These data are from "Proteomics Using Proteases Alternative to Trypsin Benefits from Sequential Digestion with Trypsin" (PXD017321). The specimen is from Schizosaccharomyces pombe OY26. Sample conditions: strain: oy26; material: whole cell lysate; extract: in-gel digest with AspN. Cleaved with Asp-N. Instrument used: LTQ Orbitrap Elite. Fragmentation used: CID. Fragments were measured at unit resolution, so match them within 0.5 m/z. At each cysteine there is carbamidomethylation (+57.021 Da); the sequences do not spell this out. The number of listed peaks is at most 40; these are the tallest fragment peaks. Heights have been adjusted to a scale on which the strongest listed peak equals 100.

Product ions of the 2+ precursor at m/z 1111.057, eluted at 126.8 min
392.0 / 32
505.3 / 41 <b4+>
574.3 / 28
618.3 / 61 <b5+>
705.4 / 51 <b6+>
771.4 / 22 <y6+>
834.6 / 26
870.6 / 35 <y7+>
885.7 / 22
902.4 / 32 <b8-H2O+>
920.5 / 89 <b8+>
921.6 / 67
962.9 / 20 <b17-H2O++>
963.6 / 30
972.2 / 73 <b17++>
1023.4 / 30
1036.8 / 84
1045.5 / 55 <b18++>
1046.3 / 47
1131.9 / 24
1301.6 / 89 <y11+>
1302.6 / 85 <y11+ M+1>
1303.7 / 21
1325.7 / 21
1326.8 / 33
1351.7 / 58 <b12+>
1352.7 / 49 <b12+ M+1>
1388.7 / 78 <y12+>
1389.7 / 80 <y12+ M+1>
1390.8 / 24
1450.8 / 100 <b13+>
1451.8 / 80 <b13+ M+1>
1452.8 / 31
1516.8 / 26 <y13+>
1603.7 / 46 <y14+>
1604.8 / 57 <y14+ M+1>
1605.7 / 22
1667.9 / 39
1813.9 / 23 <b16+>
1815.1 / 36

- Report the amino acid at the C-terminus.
  Leucine or isoleucine [L/I].

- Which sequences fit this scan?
  DLYLLSKSPNGYVDTFEFL
Estimated confidence: 0.99

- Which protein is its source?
  Probable isocitrate dehydrogenase [NADP], mitochondrial (idp1, O14254), residues 406 to 424.

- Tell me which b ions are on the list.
  b4, b5, b6, b8, b12, b13, b16, b17 and b18.

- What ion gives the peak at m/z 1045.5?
  The peak at m/z 1045.5 is the ion b18++, which here means the first 18 residues (DLYLLSKSPNGYVDTFEF), charge 2+.

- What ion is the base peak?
  What appears at m/z 1450.8 is b13+, namely the first 13 residues (DLYLLSKSPNGYV), charge 1+.